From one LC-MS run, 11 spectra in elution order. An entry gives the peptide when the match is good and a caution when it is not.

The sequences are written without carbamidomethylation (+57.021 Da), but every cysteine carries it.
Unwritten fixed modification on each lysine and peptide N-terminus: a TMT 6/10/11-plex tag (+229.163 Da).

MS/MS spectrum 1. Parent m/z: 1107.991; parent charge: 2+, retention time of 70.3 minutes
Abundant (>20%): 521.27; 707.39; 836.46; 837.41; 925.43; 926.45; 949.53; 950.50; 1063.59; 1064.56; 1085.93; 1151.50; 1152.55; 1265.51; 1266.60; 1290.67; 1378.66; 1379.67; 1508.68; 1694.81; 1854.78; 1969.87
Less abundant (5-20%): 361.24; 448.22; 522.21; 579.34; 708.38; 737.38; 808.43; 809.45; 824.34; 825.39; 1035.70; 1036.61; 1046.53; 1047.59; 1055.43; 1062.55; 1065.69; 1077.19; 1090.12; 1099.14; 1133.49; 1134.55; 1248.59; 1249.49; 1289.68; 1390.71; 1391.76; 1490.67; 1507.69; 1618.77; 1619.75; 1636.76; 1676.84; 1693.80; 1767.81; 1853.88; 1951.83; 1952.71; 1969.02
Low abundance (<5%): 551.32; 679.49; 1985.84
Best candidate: MSMQELN[Deamidated]PETSTDCDAR
How sure: 50%
Alternatives: MSMQELNPETSTDCDAR with an M+1 precursor [40%]
Observed mass: 2213.967 Da
Peak identities (top candidate): 1064.56: b7; 1969.87: b15; 1151.50: y10; 1694.81: b13; 836.46: b5; 949.53: b6; 1379.67: y12; 1266.60: y11; 925.43: y8; 1854.78: y16; 521.27: y4; 1290.67: b9; 707.39: b4; 926.45: y8 M+1; 1508.68: y13; 1099.14: prec-H2O++; 1391.76: b10; 824.34: y7; 522.21: y4 M+1; 1134.55: y10-NH3; 1636.76: y14; 1767.81: y15; 579.34: b3; 1036.61: a7; 448.22: b2; 708.38: b4 M+1; 361.24: y3 or b1; 1248.59: y11-H2O; 808.43: a5; 1065.69: b7 M+1; 1046.53: b7-H2O; 1133.49: y10-H2O; 1676.84: b13-H2O; 825.39: y7 M+1; 1619.75: y14-NH3; 737.38: y6; 1951.83: b15-H2O; 1490.67: y13-H2O; 1952.71: b15-H2O M+1; 1618.77: y14-H2O; 551.32: a3; 679.49: a4

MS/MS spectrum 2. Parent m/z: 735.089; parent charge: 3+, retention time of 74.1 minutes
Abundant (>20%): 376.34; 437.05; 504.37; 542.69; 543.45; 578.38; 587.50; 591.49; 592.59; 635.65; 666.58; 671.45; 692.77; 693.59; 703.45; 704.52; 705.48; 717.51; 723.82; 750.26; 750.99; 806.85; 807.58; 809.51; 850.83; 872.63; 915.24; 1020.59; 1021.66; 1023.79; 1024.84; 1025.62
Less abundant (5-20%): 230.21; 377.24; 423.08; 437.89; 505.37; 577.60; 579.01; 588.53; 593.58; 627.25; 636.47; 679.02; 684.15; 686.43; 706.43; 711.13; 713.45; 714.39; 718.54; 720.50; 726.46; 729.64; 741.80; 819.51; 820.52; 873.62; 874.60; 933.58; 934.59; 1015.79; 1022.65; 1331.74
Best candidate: KPGMPN[Deamidated]VSNDLSQK
How sure: 90%
Observed mass: 2202.245 Da
Residues the ladder does not order: P2-M4, P5-V7
Peak identities: 592.59: b7++; 591.49: y3; 750.26: b10++; 587.50: b1; 704.52: y4; 635.65: b8++; 437.05: b4++; 692.77: b9++; 850.83: b12++; 376.34: y1; 806.85: b11++; 1020.59: y7; 666.58: y10++ or b2-H2O; 872.63: b4; 504.37: y2; 588.53: b1 M+1; 819.51: y5; 684.15: b9-H2O++; 933.58: y6; 1331.74: y10

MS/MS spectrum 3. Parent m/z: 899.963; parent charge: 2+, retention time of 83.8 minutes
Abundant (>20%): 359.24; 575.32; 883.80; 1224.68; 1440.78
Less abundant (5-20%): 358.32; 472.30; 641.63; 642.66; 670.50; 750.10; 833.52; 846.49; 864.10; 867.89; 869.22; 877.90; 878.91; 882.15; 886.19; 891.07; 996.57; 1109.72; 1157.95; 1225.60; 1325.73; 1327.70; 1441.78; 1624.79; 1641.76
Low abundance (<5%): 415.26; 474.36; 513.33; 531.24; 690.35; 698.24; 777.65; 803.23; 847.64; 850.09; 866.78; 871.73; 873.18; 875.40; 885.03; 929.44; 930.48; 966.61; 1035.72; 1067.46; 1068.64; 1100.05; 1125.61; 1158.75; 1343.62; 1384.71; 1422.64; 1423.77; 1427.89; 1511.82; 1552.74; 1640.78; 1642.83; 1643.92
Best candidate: QGGPTYYIDTN[Deamidated]ALR
How sure: 99%
Observed mass: 1797.911 Da
Residues the ladder does not order: P4-T5
Peak identities: 1224.68: b9; 1440.78: b11; 575.32: y5; 359.24: y3; 891.07: prec-H2O++; 1441.78: y13; 833.52: b6; 1109.72: b8; 996.57: b7; 1327.70: y11; 1325.73: b10; 472.30: b3; 358.32: b1; 1624.79: b13; 670.50: b5; 1225.60: b9 M+1; 1384.71: y12; 415.26: b2; 474.36: y4; 966.61: y8; 1422.64: b11-H2O; 690.35: y6; 1511.82: b12

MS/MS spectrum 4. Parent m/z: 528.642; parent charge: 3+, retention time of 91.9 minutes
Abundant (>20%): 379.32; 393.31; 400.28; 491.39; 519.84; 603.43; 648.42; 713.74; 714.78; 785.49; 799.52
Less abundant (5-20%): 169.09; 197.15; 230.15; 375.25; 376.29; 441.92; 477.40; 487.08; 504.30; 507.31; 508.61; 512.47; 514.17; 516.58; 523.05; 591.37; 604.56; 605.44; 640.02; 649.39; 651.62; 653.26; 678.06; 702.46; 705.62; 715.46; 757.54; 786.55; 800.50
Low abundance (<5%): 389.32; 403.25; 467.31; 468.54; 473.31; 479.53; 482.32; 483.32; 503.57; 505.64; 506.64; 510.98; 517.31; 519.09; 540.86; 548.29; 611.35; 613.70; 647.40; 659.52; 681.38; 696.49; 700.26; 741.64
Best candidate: ITFGHPVVESLR
How sure: 99%
Observed mass: 1582.904 Da
Residues the ladder does not order: I1-F3, S10-R12
Peak identities: 400.28: y7++; 799.52: y7; 785.49: b5; 603.43: y5; 393.31: b5++; 648.42: b4; 491.39: b7++; 523.05: prec-H2O+++; 702.46: y6; 504.30: y4; 800.50: y7 M+1; 441.92: b6++; 604.56: y5 M+1; 375.25: y3; 786.55: b5 M+1; 591.37: b3; 649.39: b4 M+1; 540.86: b8++

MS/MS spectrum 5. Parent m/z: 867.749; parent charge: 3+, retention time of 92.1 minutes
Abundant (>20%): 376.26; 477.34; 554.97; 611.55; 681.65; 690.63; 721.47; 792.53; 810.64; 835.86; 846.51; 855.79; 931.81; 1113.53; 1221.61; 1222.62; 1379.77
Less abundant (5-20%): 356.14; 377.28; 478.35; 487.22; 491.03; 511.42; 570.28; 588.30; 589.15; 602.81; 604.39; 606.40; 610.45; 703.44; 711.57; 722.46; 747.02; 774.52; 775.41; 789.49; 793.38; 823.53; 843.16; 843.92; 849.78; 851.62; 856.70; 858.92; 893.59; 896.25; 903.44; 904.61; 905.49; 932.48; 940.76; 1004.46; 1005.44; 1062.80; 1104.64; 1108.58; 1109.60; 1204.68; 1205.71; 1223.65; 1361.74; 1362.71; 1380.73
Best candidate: TCIM[Oxidation]NNEIPEEMTADETK with an M+1 precursor
How sure: 75%
Alternatives: TCIM[Oxidation]N[Deamidated]NEIPEEMTADETK [10%]; TCIM[Oxidation]NN[Deamidated]EIPEEMTADETK [10%]
Observed mass: 2600.225 Da (M+1 peak)
Peak identities (top candidate): 1221.61: b8; 1222.62: b8 M+1; 690.63: y10++; 931.81: b14-H2O++; 554.97: b7++; 721.47: y4; 477.34: y2; 376.26: y1; 611.55: b8++; 792.53: y5; 1379.77: y10; 1380.73: y10 M+1; 1108.58: b7; 722.46: y4 M+1; 1062.80: b16++; 606.40: y3; 1109.60: b7 M+1; 774.52: y5-H2O; 893.59: y6; 703.44: y4-H2O; 747.02: y11++; 1362.71: y10-NH3; 1361.74: y10-H2O; 793.38: y5 M+1; 940.76: b14++; 478.35: y2 M+1; 604.39: b3; 377.28: y1 M+1; 775.41: y5-H2O M+1; 1204.68: b8-NH3

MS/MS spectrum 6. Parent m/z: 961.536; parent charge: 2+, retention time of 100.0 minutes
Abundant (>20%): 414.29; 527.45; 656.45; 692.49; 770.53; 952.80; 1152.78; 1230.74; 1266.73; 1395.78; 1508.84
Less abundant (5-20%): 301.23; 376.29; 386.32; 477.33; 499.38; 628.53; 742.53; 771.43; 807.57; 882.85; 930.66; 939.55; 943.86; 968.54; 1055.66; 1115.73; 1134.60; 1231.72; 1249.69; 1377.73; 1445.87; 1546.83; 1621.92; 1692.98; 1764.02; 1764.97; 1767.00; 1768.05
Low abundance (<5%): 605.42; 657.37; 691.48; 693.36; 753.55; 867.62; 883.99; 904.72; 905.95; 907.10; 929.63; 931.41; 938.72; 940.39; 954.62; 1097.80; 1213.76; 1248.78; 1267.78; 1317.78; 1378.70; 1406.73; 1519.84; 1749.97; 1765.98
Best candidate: ALIENPTFDSQTK
How sure: 99%
Observed mass: 1921.057 Da
Residues the ladder does not order: none
Peak identities: 1152.78: y8; 692.49: y4; 1230.74: b9; 770.53: b5; 1266.73: y9; 656.45: b4; 1395.78: y10; 414.29: b2; 527.45: b3; 1508.84: y11; 952.80: prec-H2O++; 807.57: y5; 1621.92: y12; 968.54: b7; 301.23: b1; 1377.73: y10-H2O; 477.33: y2; 1134.60: y8-H2O; 376.29: y1; 1055.66: y7; 742.53: a5; 386.32: a2; 628.53: a4; 771.43: b5 M+1; 1445.87: b11; 1115.73: b8; 1231.72: b9 M+1; 499.38: a3; 1249.69: y9-NH3; 1546.83: b12; 1213.76: b9-NH3; 753.55: b5-NH3; 657.37: b4 M+1; 1097.80: b8-H2O; 693.36: y4 M+1; 1317.78: b10; 867.62: b6; 954.62: y6; 1267.78: y9 M+1; 605.42: y3; 1248.78: y9-H2O

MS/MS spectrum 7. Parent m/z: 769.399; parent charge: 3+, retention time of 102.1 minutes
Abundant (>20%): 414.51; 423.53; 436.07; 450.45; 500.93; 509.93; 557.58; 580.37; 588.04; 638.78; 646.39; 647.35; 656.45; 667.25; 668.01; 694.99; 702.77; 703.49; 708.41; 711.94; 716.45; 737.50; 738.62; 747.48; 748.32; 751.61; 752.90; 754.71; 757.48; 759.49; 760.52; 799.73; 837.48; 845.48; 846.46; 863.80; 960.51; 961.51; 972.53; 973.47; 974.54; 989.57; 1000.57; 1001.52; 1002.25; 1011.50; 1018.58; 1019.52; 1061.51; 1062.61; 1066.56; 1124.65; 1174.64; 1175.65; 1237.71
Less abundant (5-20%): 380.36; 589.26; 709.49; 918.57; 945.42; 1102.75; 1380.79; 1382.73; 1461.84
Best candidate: CQQLSATILTDHQYLER with an M+1 precursor
How sure: 95%
Observed mass: 2305.175 Da (M+1 peak)
Residues the ladder does not order: C1-Q3, S5-A6, L15-R17
Peak identities: 1061.51: y8; 557.58: b8-H2O++; 1174.64: y9; 845.48: y6; 960.51: y7; 759.49: b4; 646.39: b3; 1000.57: b7-H2O; 708.41: y5; 1018.58: b7; 580.37: y4; 588.04: y9++; 694.99: y11++; 863.80: b13++; 799.73: b12++; 380.36: b4++; 945.42: b14++; 709.49: y5 M+1

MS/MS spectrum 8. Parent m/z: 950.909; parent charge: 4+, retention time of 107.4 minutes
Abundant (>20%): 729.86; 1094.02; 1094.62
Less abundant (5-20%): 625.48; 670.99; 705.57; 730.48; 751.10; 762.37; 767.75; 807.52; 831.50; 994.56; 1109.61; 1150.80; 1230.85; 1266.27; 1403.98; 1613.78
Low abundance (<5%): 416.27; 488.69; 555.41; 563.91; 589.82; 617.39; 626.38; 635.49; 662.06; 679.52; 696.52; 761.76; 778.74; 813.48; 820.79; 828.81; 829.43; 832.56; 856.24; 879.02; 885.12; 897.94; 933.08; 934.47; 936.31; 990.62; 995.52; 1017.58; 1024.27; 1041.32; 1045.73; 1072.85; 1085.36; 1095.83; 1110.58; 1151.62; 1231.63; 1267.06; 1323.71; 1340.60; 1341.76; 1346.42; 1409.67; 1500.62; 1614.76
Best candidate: QSGDLTYDCACLPGFEGQNCEVNVDDCPGHR with an M+1 precursor
How sure: 85%
Observed mass: 3799.607 Da (M+1 peak)
Residues the ladder does not order: Q1-D4, G14-E16, G17-R31
Peak identities: 1094.02: y19++; 1230.85: y21++; 1150.80: y20++; 730.48: b5; 831.50: b6; 751.10: b11++; 1613.78: b12; 1266.27: y22++; 994.56: b7; 1109.61: b8; 1340.60: b10; 879.02: y15++; 1614.76: b12 M+1; 617.39: b4; 934.47: y16-H2O++; 813.48: b6-H2O; 1500.62: b11; 1045.73: y18++; 832.56: b6 M+1; 995.52: b7 M+1; 1341.76: b10 M+1; 1110.58: b8 M+1

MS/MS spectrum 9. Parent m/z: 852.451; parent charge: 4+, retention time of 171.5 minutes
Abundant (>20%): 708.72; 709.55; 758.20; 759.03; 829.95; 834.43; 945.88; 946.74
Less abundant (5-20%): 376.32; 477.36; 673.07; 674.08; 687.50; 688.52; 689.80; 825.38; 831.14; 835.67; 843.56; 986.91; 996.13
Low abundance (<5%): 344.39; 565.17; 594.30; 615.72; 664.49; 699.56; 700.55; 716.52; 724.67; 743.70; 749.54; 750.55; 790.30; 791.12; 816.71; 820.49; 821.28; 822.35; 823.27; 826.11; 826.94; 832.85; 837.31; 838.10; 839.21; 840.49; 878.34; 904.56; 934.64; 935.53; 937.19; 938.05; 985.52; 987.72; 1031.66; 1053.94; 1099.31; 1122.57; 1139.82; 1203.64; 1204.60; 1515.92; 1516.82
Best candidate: MGQLGLGN[Deamidated]QTDAVPSPAQIM[Oxidation]YNGQPITK with an M+2 precursor
How sure: 35%
Alternatives: MGQLGLGNQTDAVPSPAQIM[Oxidation]YNGQPITK with an M+3 precursor [30%]; MGQLGLGNQ[Deamidated]TDAVPSPAQIM[Oxidation]YNGQPITK with an M+2 precursor [10%]; MGQLGLGNQTDAVPSPAQIM[Oxidation]YN[Deamidated]GQPITK with an M+2 precursor [5%]
Observed mass: 3405.775 Da (M+2 peak)
Peak identities (top candidate): 945.88: y15++; 708.72: b12++; 687.50: y4; 376.32: y1; 688.52: y4 M+1; 477.36: y2; 344.39: y4++; 934.64: b17++; 716.52: b5

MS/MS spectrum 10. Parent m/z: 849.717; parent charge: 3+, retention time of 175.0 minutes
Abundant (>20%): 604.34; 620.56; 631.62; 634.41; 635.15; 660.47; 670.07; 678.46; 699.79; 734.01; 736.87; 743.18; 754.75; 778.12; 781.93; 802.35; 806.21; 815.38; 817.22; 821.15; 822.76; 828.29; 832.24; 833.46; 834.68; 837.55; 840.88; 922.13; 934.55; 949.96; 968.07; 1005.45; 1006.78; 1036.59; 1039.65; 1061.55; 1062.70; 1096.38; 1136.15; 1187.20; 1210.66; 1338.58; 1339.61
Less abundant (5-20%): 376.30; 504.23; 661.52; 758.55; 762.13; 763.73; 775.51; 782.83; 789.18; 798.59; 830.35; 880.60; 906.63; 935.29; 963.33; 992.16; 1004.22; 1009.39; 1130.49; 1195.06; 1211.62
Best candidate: MCINM[Oxidation]EWGAFGDDGSLNDIR with an M+1 precursor
How sure: 25%
Alternatives: M[Oxidation]CINMEWGAFGDDGSLNDIR with an M+1 precursor [20%]; MCINM[Oxidation]EWGAFGDDGSLN[Deamidated]DIR [10%]
Observed mass: 2546.129 Da (M+1 peak)
Peak identities (top candidate): 1061.55: y10; 634.41: b3; 1338.58: b9; 1006.78: b16-H2O++; 1210.66: b7; 949.96: b15-H2O++; 1339.61: b9 M+1; 762.13: y14++; 1211.62: b7 M+1; 906.63: b14-H2O++

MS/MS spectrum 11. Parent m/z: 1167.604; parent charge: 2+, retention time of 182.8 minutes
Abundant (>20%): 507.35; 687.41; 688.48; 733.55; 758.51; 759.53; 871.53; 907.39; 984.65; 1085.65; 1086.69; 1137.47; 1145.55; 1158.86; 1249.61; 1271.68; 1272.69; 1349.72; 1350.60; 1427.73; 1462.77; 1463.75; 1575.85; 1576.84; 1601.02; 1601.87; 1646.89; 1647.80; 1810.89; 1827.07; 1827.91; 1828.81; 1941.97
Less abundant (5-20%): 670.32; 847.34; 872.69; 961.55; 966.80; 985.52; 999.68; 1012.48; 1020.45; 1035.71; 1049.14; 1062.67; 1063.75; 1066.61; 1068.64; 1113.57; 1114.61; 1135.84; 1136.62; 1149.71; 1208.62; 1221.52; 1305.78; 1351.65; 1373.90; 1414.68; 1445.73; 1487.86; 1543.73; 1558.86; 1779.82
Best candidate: YNPENNTWTLIAPMNVAR with an M+1 precursor
How sure: 70%
Alternatives: YNPENN[Deamidated]TWTLIAPMNVAR [25%]
Observed mass: 2333.193 Da (M+1 peak)
Peak identities (top candidate): 758.51: y7; 687.41: y6; 1827.07: y16; 1085.65: y10; 1575.85: b11; 1601.02: y14; 871.53: y8; 1646.89: b12; 1601.87: y14 M+1; 507.35: b2; 1349.72: b9; 1462.77: b10; 1350.60: b9 M+1; 984.65: y9; 733.55: b4; 1463.75: b10 M+1; 1271.68: y11; 1086.69: y10 M+1; 872.69: y8 M+1; 961.55: b6; 1068.64: y10-NH3; 847.34: b5; 985.52: y9 M+1; 1062.67: b7; 1558.86: b11-NH3; 1445.73: b10-NH3; 670.32: y6-NH3

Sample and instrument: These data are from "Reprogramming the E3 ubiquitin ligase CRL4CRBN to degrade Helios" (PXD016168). The analysed material came from Homo sapiens. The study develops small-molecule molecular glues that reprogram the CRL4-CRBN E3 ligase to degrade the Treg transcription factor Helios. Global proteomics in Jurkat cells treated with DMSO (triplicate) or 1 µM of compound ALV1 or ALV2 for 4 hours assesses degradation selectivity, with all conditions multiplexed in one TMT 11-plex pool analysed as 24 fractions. Sample conditions: run type: fraction series; strain: Jurkat; material: cells; health: T-cell acute lymphoblastic leukemia cell line; time: 4 hours; tmt channels: vehicle (DMSO) x3, ALV1 1 µM, ALV2 1 µM; fraction: 10. The protein sample was treated with trypsin for digestion. Mass spectrometer Orbitrap Fusion Lumos, fragmentation CID. Expect fragment mass errors of up to 0.5 m/z.